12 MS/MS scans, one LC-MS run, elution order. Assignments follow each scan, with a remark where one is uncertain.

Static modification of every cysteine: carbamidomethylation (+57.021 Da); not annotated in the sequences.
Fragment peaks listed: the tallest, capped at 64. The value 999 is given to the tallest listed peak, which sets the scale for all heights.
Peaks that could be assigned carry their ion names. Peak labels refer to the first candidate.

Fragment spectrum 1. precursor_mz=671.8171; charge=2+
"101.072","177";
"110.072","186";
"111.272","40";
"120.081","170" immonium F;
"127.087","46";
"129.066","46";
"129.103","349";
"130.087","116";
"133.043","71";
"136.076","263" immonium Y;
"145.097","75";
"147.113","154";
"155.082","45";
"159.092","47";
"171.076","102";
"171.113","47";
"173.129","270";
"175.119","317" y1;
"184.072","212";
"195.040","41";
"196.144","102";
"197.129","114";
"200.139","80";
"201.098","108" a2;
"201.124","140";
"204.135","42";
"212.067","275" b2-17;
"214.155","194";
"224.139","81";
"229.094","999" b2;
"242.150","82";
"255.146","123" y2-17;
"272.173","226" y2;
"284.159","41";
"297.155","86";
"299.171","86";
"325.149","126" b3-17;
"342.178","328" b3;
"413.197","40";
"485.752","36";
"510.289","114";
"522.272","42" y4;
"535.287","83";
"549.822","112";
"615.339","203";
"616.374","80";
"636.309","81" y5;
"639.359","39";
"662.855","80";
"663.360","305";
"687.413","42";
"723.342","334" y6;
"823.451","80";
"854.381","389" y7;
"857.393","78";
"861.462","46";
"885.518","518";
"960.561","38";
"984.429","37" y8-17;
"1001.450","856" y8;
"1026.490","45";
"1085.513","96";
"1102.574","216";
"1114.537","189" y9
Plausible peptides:
1) NNIFMSNSYPR (confidence 0.99)
Monoisotopic mass: 1341.6136 Da; Intensity explained: 48%; Organism: Homo sapiens; Precursor neutral mass: 1341.620 Da
Likely also present: QLGCPTAVTAIGR (2+), giving 242.15 b2, 299.17 b3, 616.37 y6, 687.41 y7, 885.52 y9, 1102.57 y11

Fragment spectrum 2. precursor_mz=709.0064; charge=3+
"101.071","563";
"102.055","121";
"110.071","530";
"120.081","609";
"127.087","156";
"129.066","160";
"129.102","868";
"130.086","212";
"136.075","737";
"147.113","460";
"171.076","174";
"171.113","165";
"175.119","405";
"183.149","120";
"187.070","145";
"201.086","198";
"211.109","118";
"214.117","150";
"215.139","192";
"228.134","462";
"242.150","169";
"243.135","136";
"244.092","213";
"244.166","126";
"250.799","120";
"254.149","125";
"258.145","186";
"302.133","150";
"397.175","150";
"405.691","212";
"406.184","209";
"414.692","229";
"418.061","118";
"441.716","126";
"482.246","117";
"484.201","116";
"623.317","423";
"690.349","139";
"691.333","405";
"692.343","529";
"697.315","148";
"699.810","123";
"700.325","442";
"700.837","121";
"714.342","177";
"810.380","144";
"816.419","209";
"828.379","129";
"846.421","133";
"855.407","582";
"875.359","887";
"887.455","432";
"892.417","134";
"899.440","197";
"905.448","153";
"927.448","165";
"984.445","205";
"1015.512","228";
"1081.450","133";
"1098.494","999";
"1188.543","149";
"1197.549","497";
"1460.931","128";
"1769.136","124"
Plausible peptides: none found
Precursor neutral mass: 2123.997 Da
A peptide near this m/z would explain some peaks: QVKDNENVVNEYSSELEK (3+), giving 147.11 y1, 228.13 b2, 692.34 y6, 714.34 b6, 828.38 b7, 855.41 y7, 927.45 b8, 984.45 y8, 1098.49 y9

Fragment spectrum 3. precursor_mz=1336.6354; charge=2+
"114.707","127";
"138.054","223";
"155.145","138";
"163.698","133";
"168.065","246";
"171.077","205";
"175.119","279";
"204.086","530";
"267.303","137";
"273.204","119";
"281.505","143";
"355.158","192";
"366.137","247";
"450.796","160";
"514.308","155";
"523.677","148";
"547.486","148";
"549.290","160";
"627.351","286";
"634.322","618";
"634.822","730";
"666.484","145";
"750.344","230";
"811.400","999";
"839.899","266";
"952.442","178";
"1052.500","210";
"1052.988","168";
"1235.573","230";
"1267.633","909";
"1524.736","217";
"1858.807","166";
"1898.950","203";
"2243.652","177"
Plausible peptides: no confident match
Precursor neutral mass: 2671.256 Da

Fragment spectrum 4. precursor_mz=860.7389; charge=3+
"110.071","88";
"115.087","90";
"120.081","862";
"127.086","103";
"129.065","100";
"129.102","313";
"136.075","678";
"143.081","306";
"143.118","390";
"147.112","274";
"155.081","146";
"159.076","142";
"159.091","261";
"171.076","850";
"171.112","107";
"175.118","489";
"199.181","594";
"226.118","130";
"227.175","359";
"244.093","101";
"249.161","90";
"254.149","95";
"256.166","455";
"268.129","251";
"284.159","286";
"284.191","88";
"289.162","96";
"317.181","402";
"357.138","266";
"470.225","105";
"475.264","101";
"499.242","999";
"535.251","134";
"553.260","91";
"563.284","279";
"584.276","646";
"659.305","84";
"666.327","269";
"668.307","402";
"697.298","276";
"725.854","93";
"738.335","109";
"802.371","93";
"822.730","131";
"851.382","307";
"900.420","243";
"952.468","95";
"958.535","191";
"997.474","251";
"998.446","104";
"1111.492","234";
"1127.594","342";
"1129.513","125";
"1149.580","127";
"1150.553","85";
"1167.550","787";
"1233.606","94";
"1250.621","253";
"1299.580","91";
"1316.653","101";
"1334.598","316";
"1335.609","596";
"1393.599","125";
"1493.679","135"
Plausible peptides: no reliable match
Precursor neutral mass: 2579.195 Da

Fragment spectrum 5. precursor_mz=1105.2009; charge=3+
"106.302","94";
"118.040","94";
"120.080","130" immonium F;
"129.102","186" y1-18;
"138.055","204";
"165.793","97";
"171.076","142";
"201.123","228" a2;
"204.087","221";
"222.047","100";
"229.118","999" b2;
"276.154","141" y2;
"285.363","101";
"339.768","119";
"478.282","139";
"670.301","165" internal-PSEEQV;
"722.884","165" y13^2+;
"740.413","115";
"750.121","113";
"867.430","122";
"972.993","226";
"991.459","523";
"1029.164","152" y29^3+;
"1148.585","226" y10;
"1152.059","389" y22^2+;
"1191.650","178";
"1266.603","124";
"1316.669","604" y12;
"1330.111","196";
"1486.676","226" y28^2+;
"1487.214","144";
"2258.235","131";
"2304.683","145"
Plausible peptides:
1) VELPSEEQVSGSQGPSEEKPAPLATEVFDEK (confidence 0.60)
Precursor neutral mass: 3312.581 Da

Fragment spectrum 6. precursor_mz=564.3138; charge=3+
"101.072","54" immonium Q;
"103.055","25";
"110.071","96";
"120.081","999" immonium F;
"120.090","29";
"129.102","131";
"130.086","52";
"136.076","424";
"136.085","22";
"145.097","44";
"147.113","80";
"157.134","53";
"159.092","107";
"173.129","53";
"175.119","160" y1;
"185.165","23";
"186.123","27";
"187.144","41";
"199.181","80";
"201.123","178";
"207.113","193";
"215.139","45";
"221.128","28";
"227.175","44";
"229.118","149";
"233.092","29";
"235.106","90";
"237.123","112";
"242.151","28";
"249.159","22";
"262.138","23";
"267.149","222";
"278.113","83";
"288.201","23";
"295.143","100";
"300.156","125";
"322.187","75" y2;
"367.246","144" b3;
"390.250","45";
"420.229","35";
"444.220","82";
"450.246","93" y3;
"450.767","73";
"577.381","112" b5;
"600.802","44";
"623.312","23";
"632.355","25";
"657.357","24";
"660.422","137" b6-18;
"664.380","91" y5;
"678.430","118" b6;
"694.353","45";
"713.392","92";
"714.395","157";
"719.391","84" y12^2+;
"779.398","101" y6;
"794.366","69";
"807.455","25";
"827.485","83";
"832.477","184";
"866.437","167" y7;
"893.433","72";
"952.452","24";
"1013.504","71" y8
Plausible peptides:
1) RPLPLTFSDTLQFR (confidence 0.99)
Monoisotopic mass: 1689.9202 Da; Intensity explained: 38%; Organism: Homo sapiens; Precursor neutral mass: 1689.920 Da

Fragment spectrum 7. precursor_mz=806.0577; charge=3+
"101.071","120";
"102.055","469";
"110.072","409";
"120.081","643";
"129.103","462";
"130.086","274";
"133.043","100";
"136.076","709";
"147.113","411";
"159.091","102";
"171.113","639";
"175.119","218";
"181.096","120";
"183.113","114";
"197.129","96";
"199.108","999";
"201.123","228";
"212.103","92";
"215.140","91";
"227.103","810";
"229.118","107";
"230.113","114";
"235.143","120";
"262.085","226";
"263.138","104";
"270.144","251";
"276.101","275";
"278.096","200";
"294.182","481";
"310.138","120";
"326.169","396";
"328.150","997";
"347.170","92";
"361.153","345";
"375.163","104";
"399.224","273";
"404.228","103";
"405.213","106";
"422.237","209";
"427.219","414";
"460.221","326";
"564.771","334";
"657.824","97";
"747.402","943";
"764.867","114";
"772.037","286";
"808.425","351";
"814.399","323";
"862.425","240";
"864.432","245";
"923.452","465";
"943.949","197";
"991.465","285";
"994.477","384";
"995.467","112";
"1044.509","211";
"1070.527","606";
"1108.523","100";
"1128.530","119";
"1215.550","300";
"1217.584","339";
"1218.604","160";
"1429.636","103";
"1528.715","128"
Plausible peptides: not identified
Precursor neutral mass: 2415.151 Da

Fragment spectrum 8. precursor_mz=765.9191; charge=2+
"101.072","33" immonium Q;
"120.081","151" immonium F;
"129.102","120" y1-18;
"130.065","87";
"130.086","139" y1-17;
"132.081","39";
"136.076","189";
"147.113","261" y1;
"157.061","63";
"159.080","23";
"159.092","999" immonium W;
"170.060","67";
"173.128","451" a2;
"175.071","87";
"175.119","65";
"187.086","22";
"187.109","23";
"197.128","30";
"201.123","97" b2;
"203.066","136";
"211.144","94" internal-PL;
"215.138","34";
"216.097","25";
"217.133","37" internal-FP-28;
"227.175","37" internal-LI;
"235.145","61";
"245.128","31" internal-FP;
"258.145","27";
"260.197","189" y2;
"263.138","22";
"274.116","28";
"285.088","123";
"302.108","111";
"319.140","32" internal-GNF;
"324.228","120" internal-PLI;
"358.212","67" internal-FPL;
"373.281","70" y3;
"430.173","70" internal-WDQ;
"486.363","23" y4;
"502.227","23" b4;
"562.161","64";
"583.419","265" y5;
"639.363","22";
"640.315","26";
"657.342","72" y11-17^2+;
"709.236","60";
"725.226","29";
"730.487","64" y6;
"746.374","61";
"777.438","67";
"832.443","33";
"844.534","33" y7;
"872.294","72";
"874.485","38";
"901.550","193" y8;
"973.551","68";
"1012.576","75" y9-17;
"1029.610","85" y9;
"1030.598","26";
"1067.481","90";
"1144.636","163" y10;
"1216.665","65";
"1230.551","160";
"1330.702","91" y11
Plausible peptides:
1) SLWDQGNFPLIIK (confidence 0.99)
Monoisotopic mass: 1529.8242 Da; Intensity explained: 66%; Organism: Homo sapiens; Precursor neutral mass: 1529.824 Da

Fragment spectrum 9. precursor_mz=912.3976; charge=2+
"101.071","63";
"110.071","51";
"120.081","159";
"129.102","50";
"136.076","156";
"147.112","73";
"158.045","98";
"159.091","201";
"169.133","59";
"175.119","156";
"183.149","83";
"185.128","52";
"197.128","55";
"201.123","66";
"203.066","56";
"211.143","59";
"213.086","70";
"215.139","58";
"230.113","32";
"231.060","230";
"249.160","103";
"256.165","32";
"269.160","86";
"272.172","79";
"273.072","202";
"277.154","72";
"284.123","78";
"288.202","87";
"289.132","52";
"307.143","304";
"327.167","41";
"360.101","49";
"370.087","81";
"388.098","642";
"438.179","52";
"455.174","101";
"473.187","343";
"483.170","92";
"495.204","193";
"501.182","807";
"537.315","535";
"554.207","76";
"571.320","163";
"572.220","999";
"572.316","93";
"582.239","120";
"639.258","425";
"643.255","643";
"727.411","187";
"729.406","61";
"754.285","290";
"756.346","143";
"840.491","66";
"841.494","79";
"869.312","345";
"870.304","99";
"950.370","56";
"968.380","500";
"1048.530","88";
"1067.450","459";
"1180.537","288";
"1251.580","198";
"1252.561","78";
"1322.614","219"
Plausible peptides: unknown
Precursor neutral mass: 1822.781 Da

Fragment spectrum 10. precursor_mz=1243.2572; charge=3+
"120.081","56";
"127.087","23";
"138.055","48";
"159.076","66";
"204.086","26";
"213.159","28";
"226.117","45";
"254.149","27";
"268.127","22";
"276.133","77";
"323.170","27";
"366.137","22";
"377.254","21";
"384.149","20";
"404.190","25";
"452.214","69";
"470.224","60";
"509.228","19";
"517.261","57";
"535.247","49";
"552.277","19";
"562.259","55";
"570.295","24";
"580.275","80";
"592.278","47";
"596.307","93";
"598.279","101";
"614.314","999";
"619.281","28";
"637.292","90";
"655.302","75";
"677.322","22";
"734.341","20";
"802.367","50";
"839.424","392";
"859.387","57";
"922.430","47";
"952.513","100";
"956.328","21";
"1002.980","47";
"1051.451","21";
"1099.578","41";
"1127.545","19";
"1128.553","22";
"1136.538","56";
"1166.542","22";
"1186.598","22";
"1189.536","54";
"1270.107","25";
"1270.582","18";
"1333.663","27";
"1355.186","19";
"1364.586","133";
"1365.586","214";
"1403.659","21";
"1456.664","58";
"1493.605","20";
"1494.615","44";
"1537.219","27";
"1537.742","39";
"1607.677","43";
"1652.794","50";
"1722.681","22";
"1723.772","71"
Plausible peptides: no peptide assigned
Precursor neutral mass: 3726.750 Da

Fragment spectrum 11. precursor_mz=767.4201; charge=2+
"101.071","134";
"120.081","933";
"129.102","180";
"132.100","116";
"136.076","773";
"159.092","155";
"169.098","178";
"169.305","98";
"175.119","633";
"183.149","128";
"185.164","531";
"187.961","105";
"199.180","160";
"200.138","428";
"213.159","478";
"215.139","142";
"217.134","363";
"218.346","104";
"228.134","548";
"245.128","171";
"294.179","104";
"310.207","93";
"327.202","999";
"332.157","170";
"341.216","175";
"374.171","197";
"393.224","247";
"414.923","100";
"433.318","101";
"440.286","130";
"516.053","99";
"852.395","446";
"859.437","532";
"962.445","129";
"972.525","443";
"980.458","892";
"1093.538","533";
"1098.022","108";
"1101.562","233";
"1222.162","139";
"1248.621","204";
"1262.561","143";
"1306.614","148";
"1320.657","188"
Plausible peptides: none found
Precursor neutral mass: 1532.826 Da
A peptide near this m/z would explain some peaks: VLNLIQSWADAFR (2+), giving 175.12 y1, 213.16 b2, 327.20 b3, 393.22 y3, 440.29 b4, 852.40 y7, 980.46 y8, 1093.54 y9

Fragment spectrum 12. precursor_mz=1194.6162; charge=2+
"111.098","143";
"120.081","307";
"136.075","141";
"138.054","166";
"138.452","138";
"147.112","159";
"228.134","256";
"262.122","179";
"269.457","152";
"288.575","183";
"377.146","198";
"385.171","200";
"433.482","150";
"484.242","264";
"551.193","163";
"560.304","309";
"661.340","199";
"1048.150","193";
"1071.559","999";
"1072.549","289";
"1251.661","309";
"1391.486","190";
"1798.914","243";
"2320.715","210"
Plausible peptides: none found
Precursor neutral mass: 2387.218 Da

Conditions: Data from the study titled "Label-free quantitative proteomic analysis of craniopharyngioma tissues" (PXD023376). Sample organism: Homo sapiens. Experimental condition: material: tumor tissue; clinical group: papillary craniopharyngioma. Enzyme used for proteolysis: trypsin. MS2 spectra: HCD, acquired on Q Exactive Plus.